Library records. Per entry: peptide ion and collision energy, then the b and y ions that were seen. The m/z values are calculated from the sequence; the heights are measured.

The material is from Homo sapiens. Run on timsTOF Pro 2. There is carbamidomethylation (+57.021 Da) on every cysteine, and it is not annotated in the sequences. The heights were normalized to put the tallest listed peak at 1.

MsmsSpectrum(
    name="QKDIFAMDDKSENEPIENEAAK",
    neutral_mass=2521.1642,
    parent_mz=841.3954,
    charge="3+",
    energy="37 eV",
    msms=[(436.230, 0.657, "y8^2"), (485.272, 0.800, "b4"), (826.367, 1.000, "b14^2"), (871.452, 0.300, "y8"), (1019.457, 0.286, "y18^2"), (1064.472, 0.379, "b9"), (1133.513, 0.664, "y20^2"), (1188.537, 0.457, "b21^2"), (1192.567, 0.428, "b10")]
)

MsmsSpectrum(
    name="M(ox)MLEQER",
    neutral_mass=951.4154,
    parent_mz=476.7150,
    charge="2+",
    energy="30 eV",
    msms=[(279.083, 0.363, "b2"), (304.162, 0.333, "y2"), (392.167, 0.179, "b3"), (432.220, 0.801, "y3"), (561.263, 0.940, "y4"), (674.347, 1.000, "y5"), (805.387, 0.358, "y6")]
)

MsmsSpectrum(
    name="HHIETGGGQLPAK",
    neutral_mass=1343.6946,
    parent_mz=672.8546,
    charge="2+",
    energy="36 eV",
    msms=[(388.209, 0.957, "b3"), (428.287, 1.000, "y4"), (828.457, 0.913, "y9"), (957.500, 0.761, "y10"), (1030.506, 0.880, "b10"), (1070.584, 0.380, "y11")]
)

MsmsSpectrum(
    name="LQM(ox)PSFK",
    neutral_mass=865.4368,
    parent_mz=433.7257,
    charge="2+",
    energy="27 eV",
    msms=[(242.150, 0.317, "b2"), (294.181, 0.732, "y2"), (381.213, 0.662, "y3"), (389.185, 0.401, "b3"), (478.266, 1.000, "y4"), (486.238, 0.662, "b4"), (625.301, 0.930, "y5"), (720.339, 0.387, "b6"), (753.360, 0.782, "y6")]
)